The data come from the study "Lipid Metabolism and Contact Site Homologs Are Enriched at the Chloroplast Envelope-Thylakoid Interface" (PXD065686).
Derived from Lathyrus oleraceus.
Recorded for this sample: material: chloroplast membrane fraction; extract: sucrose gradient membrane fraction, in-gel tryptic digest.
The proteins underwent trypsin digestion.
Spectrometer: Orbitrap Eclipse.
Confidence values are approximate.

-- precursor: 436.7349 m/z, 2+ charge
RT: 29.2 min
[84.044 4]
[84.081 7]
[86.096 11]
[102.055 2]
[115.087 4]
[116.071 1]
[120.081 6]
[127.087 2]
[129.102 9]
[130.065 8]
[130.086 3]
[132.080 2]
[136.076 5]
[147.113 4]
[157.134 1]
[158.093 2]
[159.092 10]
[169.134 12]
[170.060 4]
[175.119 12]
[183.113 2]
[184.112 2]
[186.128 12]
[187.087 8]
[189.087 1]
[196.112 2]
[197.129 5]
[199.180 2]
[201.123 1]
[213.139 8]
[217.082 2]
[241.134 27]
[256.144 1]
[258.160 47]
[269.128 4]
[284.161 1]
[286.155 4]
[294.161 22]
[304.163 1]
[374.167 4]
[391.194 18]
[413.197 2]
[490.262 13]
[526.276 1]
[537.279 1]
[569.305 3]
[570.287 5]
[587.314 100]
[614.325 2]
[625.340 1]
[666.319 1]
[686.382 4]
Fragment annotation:
  175.12 y1 +R
  304.16 y2 +E
  391.19 y3 +S
  490.26 y4 +V
  587.31 y5 +P
  294.16 y5^2
  686.38 y6 +V
  286.16 b2 +WV
  569.31 b5 +PVS
  158.09 y1-NH3
  374.17 y3-NH3
  570.29 y5-NH3
  258.16 a2
  169.13 internal VP-CO
  189.09 internal SE-CO
  197.13 internal VP
  217.08 internal SE
  284.16 internal PVS
  84.04 Imm-E-H2O
  102.06 Imm-E
  159.09 Imm-W
Interpretation: WVPVSER - 99%
Modifications: none
Formula: C40H61N11O11
Mass error: +0.1 ppm
Intensity explained: 65%
Backbone bonds with an ion: 6 of 6
Species: Pisum sativum
Precursor neutral mass: 871.455 Da
Residues the ladder does not order: none